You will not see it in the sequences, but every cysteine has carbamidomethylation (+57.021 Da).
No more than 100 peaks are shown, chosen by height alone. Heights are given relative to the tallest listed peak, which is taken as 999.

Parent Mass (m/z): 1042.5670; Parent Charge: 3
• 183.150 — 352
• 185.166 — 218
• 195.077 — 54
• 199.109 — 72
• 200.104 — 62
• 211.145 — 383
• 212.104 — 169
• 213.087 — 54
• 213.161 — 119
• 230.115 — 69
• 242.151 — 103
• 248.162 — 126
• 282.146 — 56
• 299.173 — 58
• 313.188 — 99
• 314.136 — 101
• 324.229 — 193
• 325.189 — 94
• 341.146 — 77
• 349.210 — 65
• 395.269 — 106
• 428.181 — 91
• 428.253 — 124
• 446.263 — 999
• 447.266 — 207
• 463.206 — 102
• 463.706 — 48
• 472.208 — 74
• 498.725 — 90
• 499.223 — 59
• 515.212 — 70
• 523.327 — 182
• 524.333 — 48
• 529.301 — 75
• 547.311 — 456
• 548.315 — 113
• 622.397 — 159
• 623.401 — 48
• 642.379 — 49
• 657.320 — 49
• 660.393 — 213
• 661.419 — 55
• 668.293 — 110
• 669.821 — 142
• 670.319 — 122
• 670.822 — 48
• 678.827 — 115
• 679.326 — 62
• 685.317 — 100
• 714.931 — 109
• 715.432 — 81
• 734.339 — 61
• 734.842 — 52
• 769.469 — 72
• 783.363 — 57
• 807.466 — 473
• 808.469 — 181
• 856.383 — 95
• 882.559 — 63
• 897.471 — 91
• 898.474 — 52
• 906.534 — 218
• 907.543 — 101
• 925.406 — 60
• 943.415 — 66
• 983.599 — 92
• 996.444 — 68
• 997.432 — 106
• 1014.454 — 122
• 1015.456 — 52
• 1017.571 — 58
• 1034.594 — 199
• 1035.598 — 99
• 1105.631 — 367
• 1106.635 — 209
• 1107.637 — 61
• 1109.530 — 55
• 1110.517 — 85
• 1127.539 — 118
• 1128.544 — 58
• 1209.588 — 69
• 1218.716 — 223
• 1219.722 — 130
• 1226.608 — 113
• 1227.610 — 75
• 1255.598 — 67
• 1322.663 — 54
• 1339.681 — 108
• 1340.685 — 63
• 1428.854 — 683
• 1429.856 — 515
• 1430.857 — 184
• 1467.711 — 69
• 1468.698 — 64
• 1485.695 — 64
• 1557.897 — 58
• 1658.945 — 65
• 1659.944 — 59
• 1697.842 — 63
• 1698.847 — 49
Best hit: LVPTDNSGLGNSALQTEPIIAQVFLTPTTK 99%
Mass error: +4.3 ppm | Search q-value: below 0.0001
Peak labels: 183.15 -> int PI-CO; 185.17 -> a2; 199.11 -> int PT; 200.10 -> int AQ; 211.15 -> int PI; 212.10 -> int QT-H2O; 213.16 -> b2; 230.12 -> int QT; 242.15 -> int LQ; 248.16 -> y2; 299.17 -> int AQV; 313.19 -> int ALQ; 314.14 -> int PTD; 324.23 -> int PII; 349.21 -> y3; 395.27 -> int PIIA; 428.18 -> int PTDN; 428.25 -> y4-H2O; 446.26 -> y4; 447.27 -> y4 isotope; 515.21 -> int PTDNS; 523.33 -> int PIIAQ; 524.33 -> int PIIAQ isotope; 529.30 -> y5-H2O; 547.31 -> y5; 548.32 -> y5 isotope; 622.40 -> int PIIAQV; 623.40 -> int PIIAQV isotope; 642.38 -> y6-H2O; 660.39 -> y6; 714.93 -> y13²⁺; 715.43 -> y13²⁺ isotope; 807.47 -> y7; 808.47 -> y7 isotope; 897.47 -> b9; 898.47 -> b9 isotope; 906.53 -> y8; 907.54 -> y8 isotope; 1017.57 -> y9-NH3; 1034.59 -> y9; 1035.60 -> y9 isotope; 1105.63 -> y10; 1106.64 -> y10 isotope; 1107.64 -> y10 2nd isotope; 1209.59 -> b13-NH3; 1218.72 -> y11; 1219.72 -> y11 isotope; 1226.61 -> b13; 1227.61 -> b13 isotope; 1322.66 -> b14-NH3; 1339.68 -> b14; 1340.69 -> b14 isotope; 1428.85 -> y13; 1429.86 -> y13 isotope; 1430.86 -> y13 2nd isotope; 1557.90 -> y14; 1658.95 -> y15; 1659.94 -> y15 isotope; 1697.84 -> b17; 1698.85 -> b17 isotope

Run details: The sample was taken from Arabidopsis thaliana. Sample conditions: strain: Col-0; genotype: wild type; material: seedlings (cotyledons); treatment: lincomycin; time: 6 days after sowing; extract: soluble protein fraction. The digestion used trypsin. Acquisition instrument: Q Exactive.